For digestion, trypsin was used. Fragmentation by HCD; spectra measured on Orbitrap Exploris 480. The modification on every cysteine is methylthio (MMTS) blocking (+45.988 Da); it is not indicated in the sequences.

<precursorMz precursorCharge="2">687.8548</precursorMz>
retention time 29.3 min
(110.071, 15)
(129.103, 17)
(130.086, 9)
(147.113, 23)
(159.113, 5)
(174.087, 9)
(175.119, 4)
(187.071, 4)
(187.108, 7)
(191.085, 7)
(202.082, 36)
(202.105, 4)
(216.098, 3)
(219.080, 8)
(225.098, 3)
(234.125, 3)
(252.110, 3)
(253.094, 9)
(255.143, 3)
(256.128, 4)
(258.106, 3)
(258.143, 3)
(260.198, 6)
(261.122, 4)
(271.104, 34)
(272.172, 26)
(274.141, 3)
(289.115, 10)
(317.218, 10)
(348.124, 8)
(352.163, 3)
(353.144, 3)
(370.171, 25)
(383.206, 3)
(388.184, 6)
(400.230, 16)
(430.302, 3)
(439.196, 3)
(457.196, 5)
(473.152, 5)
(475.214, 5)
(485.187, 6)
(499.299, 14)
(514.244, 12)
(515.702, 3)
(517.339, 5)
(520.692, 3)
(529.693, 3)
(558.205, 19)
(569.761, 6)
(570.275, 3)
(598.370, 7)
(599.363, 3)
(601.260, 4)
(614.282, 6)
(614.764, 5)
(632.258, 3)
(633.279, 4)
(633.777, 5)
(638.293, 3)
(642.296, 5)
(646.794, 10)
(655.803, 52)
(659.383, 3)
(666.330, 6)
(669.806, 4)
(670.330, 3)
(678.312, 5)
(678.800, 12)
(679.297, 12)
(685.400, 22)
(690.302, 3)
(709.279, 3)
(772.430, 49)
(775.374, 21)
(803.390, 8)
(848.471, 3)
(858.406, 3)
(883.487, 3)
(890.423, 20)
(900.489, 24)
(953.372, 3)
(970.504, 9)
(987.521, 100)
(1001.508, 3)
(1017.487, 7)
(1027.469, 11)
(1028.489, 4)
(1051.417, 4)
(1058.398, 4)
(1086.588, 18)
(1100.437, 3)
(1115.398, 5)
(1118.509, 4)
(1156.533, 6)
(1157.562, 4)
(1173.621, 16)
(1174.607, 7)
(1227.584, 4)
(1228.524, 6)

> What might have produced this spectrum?
NSSVSQSSVVQPR [99%]

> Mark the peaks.
159.113 [int SV-CO], 174.087 [a2], 175.119 [y1], 187.108 [int SV], 202.082 [b2], 216.098 [int SQ], 255.143 [y2-NH3], 256.128 [int SSV-H2O], 261.122 [a3], 271.104 [b3-H2O], 272.172 [y2], 274.141 [int SSV], 289.115 [b3], 370.171 [b4-H2O], 383.206 [y3-NH3], 388.184 [b4], 400.230 [y3], 475.214 [b5], 499.299 [y4], 598.370 [y5], 685.400 [y6], 690.302 [b7], 772.430 [y7], 900.489 [y8], 987.521 [y9], 1086.588 [y10], 1173.621 [y11]
Another precursor seems to contribute: M(ox)AEHSHCSLGLK/2 at m/z 687.80, with 147.113 [y1], 219.080 [b2], 260.198 [y2], 317.218 [y3], 348.124 [b3], 430.302 [y4], 666.330 [y6], 803.390 [y7], 890.423 [y8]